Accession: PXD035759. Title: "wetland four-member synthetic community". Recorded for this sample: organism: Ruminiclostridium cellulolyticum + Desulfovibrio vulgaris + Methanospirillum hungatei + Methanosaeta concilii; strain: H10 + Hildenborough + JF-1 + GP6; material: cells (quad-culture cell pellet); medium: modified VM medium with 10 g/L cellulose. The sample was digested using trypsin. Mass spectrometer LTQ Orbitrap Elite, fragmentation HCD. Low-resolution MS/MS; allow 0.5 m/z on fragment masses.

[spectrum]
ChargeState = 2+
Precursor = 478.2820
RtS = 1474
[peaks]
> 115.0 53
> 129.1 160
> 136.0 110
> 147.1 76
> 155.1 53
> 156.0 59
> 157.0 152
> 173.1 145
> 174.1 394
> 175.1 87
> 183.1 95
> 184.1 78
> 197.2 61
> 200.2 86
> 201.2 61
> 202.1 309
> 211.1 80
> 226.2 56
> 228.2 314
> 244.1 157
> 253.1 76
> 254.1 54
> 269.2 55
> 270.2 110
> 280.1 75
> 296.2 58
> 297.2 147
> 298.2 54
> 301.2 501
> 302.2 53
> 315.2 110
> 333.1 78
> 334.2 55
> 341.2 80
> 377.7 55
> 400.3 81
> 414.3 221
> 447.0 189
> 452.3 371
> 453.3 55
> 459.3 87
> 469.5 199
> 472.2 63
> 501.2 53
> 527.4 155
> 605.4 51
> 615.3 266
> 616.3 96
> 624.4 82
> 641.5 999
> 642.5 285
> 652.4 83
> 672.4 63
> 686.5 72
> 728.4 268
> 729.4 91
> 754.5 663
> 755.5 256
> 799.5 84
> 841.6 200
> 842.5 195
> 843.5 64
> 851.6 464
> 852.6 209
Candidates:
1. NSINLLGPK (firm)
Molecular formula: C42H74N12O13
Calculated monoisotopic mass: 954.5498 Da
Bonds covered: 8 of 8
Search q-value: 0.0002
Protein: DNA polymerase beta domain protein region (Ccel_2808, B8I7N1)
Order not shown by the fragments: none
Peaks accounted for:
  129.1 y1-H2O
  147.1 y1
  174.1 a2
  202.1 b2
  226.2 y2-H2O
  244.1 y2
  297.2 b3-H2O
  301.2 y3
  315.2 b3
  414.3 y4
  469.5 parent-H2O²⁺
  527.4 y5
  624.4 y6-NH3
  641.5 y6
  642.5 y6 iso1
  754.5 y7
  755.5 y7 iso1
  841.6 y8